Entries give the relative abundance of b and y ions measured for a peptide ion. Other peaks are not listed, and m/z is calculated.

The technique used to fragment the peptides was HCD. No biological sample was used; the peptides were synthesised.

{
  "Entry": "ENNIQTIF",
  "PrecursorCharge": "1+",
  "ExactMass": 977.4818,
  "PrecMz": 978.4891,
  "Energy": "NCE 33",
  "moz": [166.086, 244.093, 279.170, 358.136, 471.220, 508.277, 599.278, 700.326],
  "ab": [6, 49, 4, 100, 43, 5, 5, 8],
  "annotation": ["y1", "b2", "y2", "b3", "b4", "y4", "b5", "b6"]
}

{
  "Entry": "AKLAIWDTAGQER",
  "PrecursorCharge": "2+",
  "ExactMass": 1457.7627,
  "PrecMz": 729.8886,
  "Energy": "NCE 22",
  "moz": [175.119, 200.139, 304.162, 313.223, 384.261, 432.220, 489.242, 497.345, 560.279, 630.323, 661.326, 683.424, 694.370, 776.353, 798.451, 899.499, 962.433, 970.536, 1075.517, 1146.554, 1259.638, 1284.658],
  "ab": [6, 28, 5, 13, 21, 2, 11, 51, 10, 7, 26, 22, 6, 34, 21, 2, 100, 10, 33, 35, 37, 3],
  "annotation": ["y1", "b2", "y2", "b3", "b4", "y3", "y4", "b5", "y5", "y11^2", "y6", "b6", "y12^2", "y7", "b7", "b8", "y8", "b9", "y9", "y10", "y11", "b12"]
}

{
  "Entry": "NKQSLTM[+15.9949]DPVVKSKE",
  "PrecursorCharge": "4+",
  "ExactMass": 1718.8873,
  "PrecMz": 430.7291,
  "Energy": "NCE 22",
  "moz": [148.060, 229.622, 243.145, 286.164, 336.687, 363.187, 371.204, 383.866, 393.740, 421.560, 451.253, 458.236, 491.282, 524.771, 524.952, 535.955, 571.320, 575.295, 590.351, 786.472, 901.499],
  "ab": [11, 1, 3, 4, 7, 4, 3, 24, 27, 3, 13, 37, 6, 46, 1, 17, 11, 100, 4, 11, 4],
  "annotation": ["y1", "b4^2", "b2", "b5^2", "b6^2", "y3", "b3", "y10^3", "y7^2", "y11^3", "y8^2", "b4", "y4", "y9^2", "b14^3", "y14^3", "b5", "y10^2", "y5", "y7", "y8"]
}

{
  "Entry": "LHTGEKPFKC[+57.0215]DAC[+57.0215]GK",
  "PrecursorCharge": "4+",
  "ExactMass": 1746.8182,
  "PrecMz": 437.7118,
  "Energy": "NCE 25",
  "moz": [147.113, 204.134, 251.150, 333.682, 352.198, 355.633, 361.497, 364.165, 382.208, 400.206, 404.195, 409.219, 419.681, 435.202, 438.548, 455.743, 462.227, 466.216, 493.215, 499.899, 519.790, 534.578, 538.262, 541.742, 545.585, 550.229, 599.805, 605.789, 666.357, 670.310, 698.821, 710.260, 749.345, 838.355, 985.423, 1082.476],
  "ab": [2, 5, 42, 2, 6, 6, 44, 8, 1, 3, 3, 3, 5, 15, 6, 1, 2, 7, 13, 79, 2, 3, 19, 100, 61, 9, 1, 4, 4, 2, 7, 12, 4, 6, 2, 1],
  "annotation": ["y1", "y2", "b2", "b6^2", "b3", "y6^2", "y9^3", "y3", "b7^2", "b10^3", "y10^3", "b4", "y7^2", "y4", "b11^3", "b8^2", "b12^3", "y12^3", "y8^2", "y13^3", "b9^2", "b14^3", "b5", "y9^2", "y14^3", "y5", "b10^2", "y10^2", "b6", "y11^2", "y12^2", "y6", "y13^2", "y7", "y8", "y9"]
}

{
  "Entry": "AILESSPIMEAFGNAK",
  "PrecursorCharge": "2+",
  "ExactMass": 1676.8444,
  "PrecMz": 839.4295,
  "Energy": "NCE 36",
  "moz": [147.113, 185.128, 218.150, 298.213, 332.193, 389.214, 427.255, 536.283, 539.273, 607.320, 736.362, 867.403, 980.487, 1077.540, 1164.572, 1251.604, 1380.646, 1493.730],
  "ab": [12, 100, 11, 36, 10, 49, 7, 56, 8, 51, 31, 47, 11, 64, 18, 23, 9, 2],
  "annotation": ["y1", "b2", "y2", "b3", "y3", "y4", "b4", "y5", "y10^2", "y6", "y7", "y8", "y9", "y10", "y11", "y12", "y13", "y14"]
}

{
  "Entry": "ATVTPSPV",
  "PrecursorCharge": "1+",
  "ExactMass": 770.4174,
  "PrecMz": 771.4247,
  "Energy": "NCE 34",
  "moz": [173.092, 215.139, 272.160, 302.171, 373.208, 399.224, 470.261, 500.271, 557.293],
  "ab": [4, 100, 2, 16, 13, 27, 1, 7, 2],
  "annotation": ["b2", "y2", "b3", "y3", "b4", "y4", "b5", "y5", "b6"]
}

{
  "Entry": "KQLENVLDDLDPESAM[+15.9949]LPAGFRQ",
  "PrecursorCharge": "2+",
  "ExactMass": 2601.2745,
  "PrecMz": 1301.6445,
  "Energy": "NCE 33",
  "moz": [257.161, 303.178, 370.245, 450.246, 499.287, 507.267, 578.305, 613.330, 660.324, 675.357, 712.399, 788.441, 825.483, 935.477, 940.510, 1006.514, 1055.537, 1093.546, 1168.621, 1173.568, 1222.589, 1228.610, 1283.648, 1319.641, 1434.668, 1547.752],
  "ab": [9, 8, 18, 5, 20, 15, 9, 11, 1, 100, 37, 18, 22, 8, 25, 6, 18, 11, 9, 2, 1, 3, 42, 49, 4, 1],
  "annotation": ["b2", "y2", "b3", "y3", "b4", "y4", "y5", "b5", "y12^2", "y6", "b6", "y7", "b7", "y8", "b8", "y9", "b9", "y10", "b10", "y21^2", "y11", "b22^2", "b11", "y12", "y13", "y14"]
}